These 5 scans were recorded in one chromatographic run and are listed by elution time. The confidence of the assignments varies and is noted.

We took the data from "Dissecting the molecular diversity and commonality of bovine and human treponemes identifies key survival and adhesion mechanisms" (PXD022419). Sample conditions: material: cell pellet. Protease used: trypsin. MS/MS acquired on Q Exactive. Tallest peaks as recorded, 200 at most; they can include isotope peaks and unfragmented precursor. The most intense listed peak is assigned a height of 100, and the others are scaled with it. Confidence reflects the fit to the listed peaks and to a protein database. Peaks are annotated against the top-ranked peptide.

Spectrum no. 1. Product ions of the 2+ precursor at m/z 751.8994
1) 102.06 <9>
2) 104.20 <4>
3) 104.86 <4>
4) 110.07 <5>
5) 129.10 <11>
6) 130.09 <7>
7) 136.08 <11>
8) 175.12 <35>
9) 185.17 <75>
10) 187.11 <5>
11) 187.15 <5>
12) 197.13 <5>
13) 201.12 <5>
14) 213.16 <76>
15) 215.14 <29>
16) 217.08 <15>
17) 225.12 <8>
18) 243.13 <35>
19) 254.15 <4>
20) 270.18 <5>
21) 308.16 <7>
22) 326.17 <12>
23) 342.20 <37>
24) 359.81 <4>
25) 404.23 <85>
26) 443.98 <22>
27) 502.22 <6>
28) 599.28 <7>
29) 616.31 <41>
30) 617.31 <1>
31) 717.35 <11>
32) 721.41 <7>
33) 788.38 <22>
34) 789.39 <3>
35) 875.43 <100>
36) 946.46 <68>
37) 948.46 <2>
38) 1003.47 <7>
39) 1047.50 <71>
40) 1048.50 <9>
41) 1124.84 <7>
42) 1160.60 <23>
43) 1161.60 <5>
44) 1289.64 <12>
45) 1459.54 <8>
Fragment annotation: 175.12 (y1 +R), 404.23 (y4 +AGT), 616.31 (y6 +PD), 717.35 (y7 +T), 788.38 (y8 +A), 875.43 (y9 +S), 946.46 (y10 +A), 1047.50 (y11 +T), 1160.60 (y12 +L), 1289.64 (y13 +E), 213.16 (b2 +VL), 342.20 (b3 +E), 502.22 (y5-NH3), 599.28 (y6-NH3), 185.17 (a2), 187.15 (internal-LT-CO), 197.13 (internal-LT-H2O), 215.14 (internal-LT), 225.12 (internal-LE-H2O), 243.13 (internal-LE), 102.06 (imm. E), 617.31 (y6 iso1), 789.39 (y8 iso1), 1048.50 (y11 iso1), 1161.60 (y12 iso1)
Top hit: VLELTASATPDAGTR isolated at M+1 99%

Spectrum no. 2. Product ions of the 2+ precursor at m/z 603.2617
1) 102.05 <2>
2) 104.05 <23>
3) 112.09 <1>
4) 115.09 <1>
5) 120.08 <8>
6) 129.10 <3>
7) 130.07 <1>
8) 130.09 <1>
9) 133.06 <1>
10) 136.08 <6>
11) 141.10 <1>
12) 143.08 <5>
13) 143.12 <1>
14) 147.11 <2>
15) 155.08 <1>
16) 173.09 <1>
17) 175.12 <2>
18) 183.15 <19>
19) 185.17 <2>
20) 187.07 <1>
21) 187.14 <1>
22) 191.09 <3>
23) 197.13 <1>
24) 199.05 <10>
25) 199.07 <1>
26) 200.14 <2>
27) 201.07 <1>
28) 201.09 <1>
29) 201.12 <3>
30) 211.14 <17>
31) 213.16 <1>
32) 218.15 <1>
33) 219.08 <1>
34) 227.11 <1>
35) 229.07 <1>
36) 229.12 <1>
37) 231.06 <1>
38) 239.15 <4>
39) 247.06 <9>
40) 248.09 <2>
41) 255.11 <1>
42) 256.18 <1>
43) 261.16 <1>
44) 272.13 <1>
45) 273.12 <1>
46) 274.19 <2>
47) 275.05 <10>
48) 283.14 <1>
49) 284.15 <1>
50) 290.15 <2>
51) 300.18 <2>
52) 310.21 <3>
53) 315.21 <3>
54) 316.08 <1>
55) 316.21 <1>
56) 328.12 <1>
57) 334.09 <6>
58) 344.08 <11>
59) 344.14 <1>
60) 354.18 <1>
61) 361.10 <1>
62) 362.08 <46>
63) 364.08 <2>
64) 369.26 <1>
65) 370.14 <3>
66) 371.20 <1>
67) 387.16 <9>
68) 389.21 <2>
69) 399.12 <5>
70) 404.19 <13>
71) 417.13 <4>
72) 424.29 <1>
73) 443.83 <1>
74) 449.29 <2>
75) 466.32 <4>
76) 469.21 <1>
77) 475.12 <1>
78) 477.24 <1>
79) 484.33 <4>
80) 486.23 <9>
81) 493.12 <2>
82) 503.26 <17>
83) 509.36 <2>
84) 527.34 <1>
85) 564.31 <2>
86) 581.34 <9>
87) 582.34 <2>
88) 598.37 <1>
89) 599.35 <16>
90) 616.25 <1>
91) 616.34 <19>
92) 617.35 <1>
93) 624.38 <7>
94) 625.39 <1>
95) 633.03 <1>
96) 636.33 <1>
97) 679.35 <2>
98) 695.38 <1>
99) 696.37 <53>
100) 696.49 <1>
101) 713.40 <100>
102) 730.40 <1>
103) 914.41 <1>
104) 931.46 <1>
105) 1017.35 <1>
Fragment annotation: 133.06 (y1 +N), 248.09 (y2 +D), 404.19 (y3 +R), 503.26 (y4 +V), 616.34 (y5 +L), 713.40 (y6 +P), 931.46 (y8 +SM), 275.05 (b2 +C[+39.9949]M), 362.08 (b3 +S), 493.12 (b4 +M), 231.06 (y2-NH3), 387.16 (y3-NH3), 486.23 (y4-NH3), 695.38 (y6-H2O), 696.37 (y6-NH3), 344.08 (b3-H2O), 475.12 (b4-H2O), 247.06 (a2), 334.09 (a3), 183.15 (internal-PL-CO), 185.17 (internal-LV-CO), 191.09 (internal-MS-CO), 201.07 (internal-MS-H2O), 211.14 (internal-PL), 213.16 (internal-LV), 219.08 (internal-MS), 256.18 (internal-VR), 272.13 (internal-RD), 310.21 (internal-PLV), 369.26 (internal-LVR), 371.20 (internal-VRD), 466.32 (internal-PLVR), 581.34 (internal-PLVRD), 104.05 (imm. M), 112.09 (imm. R-NH3), 617.35 (y5 iso1)
Top hit: C[+39.9949]MSMPLVRDN 70%

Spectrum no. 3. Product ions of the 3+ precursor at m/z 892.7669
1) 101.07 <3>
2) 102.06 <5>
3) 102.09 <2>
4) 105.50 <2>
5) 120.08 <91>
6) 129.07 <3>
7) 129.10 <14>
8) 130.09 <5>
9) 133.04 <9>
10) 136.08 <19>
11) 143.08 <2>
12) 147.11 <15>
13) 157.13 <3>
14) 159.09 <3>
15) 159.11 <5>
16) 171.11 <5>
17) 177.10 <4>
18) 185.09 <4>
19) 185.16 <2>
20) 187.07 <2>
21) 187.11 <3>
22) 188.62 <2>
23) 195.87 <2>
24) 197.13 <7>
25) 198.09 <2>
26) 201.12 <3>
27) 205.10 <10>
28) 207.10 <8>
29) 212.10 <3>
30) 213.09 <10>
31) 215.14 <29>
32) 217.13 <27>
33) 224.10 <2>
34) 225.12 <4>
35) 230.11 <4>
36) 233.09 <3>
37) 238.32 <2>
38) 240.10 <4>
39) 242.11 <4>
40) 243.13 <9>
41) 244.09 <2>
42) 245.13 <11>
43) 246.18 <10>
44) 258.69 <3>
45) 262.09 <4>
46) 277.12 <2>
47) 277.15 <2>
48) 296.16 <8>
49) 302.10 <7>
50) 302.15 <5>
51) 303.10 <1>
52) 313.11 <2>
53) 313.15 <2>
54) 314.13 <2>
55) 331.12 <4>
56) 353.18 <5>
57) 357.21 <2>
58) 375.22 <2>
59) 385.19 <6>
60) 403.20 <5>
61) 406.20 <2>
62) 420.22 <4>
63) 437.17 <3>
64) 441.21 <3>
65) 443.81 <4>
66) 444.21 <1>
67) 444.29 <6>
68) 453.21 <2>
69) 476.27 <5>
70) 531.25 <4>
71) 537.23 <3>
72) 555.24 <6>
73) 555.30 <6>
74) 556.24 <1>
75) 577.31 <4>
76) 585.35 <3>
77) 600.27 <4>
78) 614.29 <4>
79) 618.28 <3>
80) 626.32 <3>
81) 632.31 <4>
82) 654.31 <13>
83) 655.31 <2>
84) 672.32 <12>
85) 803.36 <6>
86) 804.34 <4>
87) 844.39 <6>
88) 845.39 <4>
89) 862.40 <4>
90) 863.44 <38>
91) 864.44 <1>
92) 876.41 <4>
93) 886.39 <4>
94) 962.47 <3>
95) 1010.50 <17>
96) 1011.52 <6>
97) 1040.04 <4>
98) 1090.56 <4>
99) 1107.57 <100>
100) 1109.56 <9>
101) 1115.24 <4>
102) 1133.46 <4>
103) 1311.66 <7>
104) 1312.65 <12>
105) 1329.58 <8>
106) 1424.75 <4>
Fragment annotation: 147.11 (y1 +K), 246.18 (y2 +V), 375.22 (y3 +E), 476.27 (y4 +T), 577.31 (y5 +T), 863.44 (y8 +GTQ), 1010.50 (y9 +F), 1107.57 (y10 +P), 1311.66 (y12 +GF), 1424.75 (y13 +I), 243.13 (b2 +EL), 672.32 (b7), 803.36 (b8 +M), 129.10 (y1-H2O), 130.09 (y1-NH3), 357.21 (y3-H2O), 1090.56 (y10-NH3), 225.12 (b2-H2O), 296.16 (b3-H2O), 353.18 (b4-H2O), 555.24 (b6-H2O), 654.31 (b7-H2O), 886.39 (b9-H2O), 1133.46 (b11-H2O), 102.06 (a1), 215.14 (a2), 129.07 (internal-AG), 159.11 (internal-SV-CO), 171.11 (internal-IG), 177.10 (internal-GF-CO), 187.11 (internal-SV), 205.10 (internal-GF), 212.10 (internal-TQ-H2O), 217.13 (internal-FP-CO), 230.11 (internal-TQ), 233.09 (internal-MT), 245.13 (internal-FP), 262.09 (internal-TC[+57.0215]), 302.15 (internal-GFP), 331.12 (internal-AGSD), 531.25 (internal-PFGTQ), 101.07 (imm. Q), 120.08 (imm. F), 133.04 (imm. C(cam)), 556.24 (b6-H2O iso1), 655.31 (b7-H2O iso1), 864.44 (y8 iso1)
Top hit: ELAGSDVMTC[+57.0215]SVIGFPFGTQTTEVK isolated at M+2 99%

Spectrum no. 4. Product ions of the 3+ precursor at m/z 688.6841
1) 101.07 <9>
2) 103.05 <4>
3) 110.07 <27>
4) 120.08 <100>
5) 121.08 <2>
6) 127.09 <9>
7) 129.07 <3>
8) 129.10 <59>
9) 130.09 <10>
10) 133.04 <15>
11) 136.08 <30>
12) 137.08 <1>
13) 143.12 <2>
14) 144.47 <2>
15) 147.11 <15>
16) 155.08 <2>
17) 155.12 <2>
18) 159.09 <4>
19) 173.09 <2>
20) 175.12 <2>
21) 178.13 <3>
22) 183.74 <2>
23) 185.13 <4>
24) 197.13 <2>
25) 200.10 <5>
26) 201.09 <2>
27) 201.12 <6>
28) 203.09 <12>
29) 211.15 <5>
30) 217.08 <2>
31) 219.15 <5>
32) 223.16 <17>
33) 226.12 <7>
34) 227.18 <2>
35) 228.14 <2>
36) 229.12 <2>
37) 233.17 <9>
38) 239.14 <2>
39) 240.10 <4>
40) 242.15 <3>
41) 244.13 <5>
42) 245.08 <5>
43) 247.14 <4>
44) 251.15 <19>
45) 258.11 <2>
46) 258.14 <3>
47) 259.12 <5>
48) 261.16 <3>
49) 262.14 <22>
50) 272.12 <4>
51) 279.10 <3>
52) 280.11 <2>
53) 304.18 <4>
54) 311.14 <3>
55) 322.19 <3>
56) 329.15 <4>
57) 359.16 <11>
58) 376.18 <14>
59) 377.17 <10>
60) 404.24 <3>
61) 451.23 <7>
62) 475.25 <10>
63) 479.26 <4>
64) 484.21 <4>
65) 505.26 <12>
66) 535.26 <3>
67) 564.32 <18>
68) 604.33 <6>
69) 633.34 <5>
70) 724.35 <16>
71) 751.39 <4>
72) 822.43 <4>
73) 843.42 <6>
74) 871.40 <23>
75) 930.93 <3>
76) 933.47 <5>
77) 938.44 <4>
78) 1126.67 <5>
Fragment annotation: 147.11 (y1 +K), 262.14 (y2 +D), 377.17 (y3 +D), 505.26 (y4 +K), 604.33 (y5 +V), 751.39 (y6 +F), 822.43 (y7 +A), 251.15 (b2 +HL), 322.19 (b3 +A), 451.23 (b4 +E), 226.12 (b4++), 564.32 (b5 +I), 724.35 (b6 +C[+57.0215]), 871.40 (b7 +F), 129.10 (y1-H2O), 130.09 (y1-NH3), 244.13 (y2-H2O), 359.16 (y3-H2O), 933.47 (y8-NH3), 304.18 (b3-H2O), 223.16 (a2), 843.42 (a7), 173.09 (internal-AE-CO), 185.13 (internal-LA), 200.10 (internal-QA), 201.09 (internal-AE), 219.15 (internal-FV-CO), 233.17 (internal-FL-CO), 240.10 (internal-EQ-H2O), 247.14 (internal-FV), 258.11 (internal-EQ), 261.16 (internal-FL), 311.14 (internal-EQA-H2O), 329.15 (internal-EQA), 101.07 (imm. Q), 110.07 (imm. H), 120.08 (imm. F), 133.04 (imm. C(cam)), 121.08 (imm. F iso1)
Top hit: HLAEIC[+57.0215]FLEQAFVKDDK isolated at M+1 99%

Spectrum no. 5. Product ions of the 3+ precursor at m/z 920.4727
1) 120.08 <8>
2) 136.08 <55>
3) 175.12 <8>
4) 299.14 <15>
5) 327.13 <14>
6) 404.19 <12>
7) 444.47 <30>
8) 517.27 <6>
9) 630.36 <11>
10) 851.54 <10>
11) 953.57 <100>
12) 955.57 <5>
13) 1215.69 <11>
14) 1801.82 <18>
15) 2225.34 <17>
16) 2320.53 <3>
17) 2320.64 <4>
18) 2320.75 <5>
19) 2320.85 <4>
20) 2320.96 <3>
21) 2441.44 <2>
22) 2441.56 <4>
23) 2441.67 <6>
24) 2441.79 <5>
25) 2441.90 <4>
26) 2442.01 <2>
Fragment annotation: 175.12 (y1 +R), 404.19 (y4 +GGD), 517.27 (y5 +I), 630.36 (y6 +I), 953.57 (y9 +PLI), 1215.69 (y11 +FD), 327.13 (b2 +YY), 299.14 (a2), 120.08 (imm. F), 136.08 (imm. Y)
Top hit: YYIVN[+0.9840]GVEC[+57.0215]PALYFDPLIIIGGDR isolated at M+1 45%; YYIVNGVEC[+57.0215]PALYFDPLIIIGGDR isolated at M+2 45%